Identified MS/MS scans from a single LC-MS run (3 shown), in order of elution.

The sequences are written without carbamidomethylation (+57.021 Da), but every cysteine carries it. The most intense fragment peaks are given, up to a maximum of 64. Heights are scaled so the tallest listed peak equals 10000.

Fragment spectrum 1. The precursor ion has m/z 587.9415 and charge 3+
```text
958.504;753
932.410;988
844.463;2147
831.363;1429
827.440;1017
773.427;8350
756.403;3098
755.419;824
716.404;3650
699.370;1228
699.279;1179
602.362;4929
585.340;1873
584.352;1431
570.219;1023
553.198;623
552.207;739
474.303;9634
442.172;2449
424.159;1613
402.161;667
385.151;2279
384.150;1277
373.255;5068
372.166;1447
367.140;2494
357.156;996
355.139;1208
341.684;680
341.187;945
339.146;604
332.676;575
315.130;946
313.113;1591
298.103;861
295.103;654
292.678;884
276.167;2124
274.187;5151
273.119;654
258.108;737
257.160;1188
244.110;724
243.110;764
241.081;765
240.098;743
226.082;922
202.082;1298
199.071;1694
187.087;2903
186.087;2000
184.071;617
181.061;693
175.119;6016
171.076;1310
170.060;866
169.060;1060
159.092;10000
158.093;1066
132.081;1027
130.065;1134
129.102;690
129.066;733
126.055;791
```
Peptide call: ESWGQESNAGNQTVVR (99%)
Cleavages seen: 9 of 15
Organism: Homo sapiens
Measured neutral mass: 1760.803 Da
Peak annotations:
129.066	internal AG
158.093	y1-NH3
159.092	immonium W
175.119	y1
184.071	internal SN-H2O
186.087	internal GQ
199.071	b2-H2O
202.082	internal SN
240.098	internal QE-H2O
243.110	internal NQ
244.110	internal WG
257.160	y2-NH3
258.108	internal QE
273.119	internal SNA
274.187	y2
292.678	y5-H2O++
315.130	internal GQE
372.166	internal WGQ
373.255	y3
385.151	b3-H2O
402.161	internal GQES
442.172	b4-H2O
474.303	y4
584.352	y5-H2O
585.340	y5-NH3
602.362	y5
699.279	b6-H2O
716.404	y6
755.419	y7-H2O
756.403	y7-NH3
773.427	y7
827.440	y8-NH3
844.463	y8
958.504	y9

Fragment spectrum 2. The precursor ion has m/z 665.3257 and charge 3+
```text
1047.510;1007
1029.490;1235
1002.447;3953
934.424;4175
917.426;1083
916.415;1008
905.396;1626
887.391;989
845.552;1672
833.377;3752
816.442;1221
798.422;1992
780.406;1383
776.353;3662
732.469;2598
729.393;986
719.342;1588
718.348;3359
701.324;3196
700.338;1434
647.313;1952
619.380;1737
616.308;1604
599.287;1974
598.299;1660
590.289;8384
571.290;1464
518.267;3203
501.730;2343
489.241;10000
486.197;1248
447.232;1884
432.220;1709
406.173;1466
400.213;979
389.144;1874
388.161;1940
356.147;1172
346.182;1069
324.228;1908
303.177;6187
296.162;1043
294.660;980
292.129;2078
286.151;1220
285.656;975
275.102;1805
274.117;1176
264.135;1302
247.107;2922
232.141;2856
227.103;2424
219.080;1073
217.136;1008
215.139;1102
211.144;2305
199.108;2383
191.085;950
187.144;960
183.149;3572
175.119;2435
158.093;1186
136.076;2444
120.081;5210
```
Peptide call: QYNPILSMLTN(deam)QTGEAGR (98%)
Cleavages seen: 14 of 17
Organism: Homo sapiens
Measured neutral mass: 1992.955 Da
Peak annotations:
136.076	immonium Y
158.093	y1-NH3
175.119	y1
183.149	internal PI-CO
187.144	internal LT-CO
191.085	internal SM-CO
211.144	internal PI
215.139	internal LT
219.080	internal SM
232.141	y2
264.135	a2
274.117	b2-H2O
275.102	b2-NH3
286.151	y3-NH3
292.129	b2
303.177	y3
324.228	internal PIL
346.182	internal MLT
388.161	b3-H2O
389.144	b3-NH3
406.173	b3
432.220	y4
486.197	b4-NH3
489.241	y5
590.289	y6
598.299	b5-H2O
599.287	b5-NH3
616.308	b5
700.338	y7-H2O
701.324	y7-NH3
718.348	y7
729.393	b6
798.422	b7-H2O
833.377	y8
916.415	y9-H2O
917.426	y9-H2O iso1
934.424	y9
1029.490	y10-H2O
1047.510	y10

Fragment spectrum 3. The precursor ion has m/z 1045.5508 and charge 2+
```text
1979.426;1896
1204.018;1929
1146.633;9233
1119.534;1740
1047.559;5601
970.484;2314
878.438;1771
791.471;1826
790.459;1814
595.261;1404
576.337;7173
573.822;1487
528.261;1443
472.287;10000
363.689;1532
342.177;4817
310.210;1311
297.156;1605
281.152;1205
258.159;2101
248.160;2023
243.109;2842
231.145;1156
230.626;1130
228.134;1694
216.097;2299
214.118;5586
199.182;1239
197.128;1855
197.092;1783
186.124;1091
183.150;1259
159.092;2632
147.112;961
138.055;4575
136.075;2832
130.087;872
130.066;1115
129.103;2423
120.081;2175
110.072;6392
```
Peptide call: VNQWTTNVVEQTLSQLTK at M+1 (90%)
Cleavages seen: 9 of 17
Organism: Homo sapiens
Measured neutral mass: 2089.087 Da (M+1 peak)
Peak annotations:
129.103	y1-H2O
130.087	y1-NH3
147.112	y1
159.092	immonium W
186.124	a2
197.092	b2-NH3
214.118	b2
216.097	internal TN
243.109	internal NQ
248.160	y2
342.177	b3
528.261	b4
573.822	y10++
576.337	y5
790.459	y7
1047.559	y9
1146.633	y10

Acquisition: Species: Homo sapiens. Protease for the digest: trypsin. Fragmentation = HCD.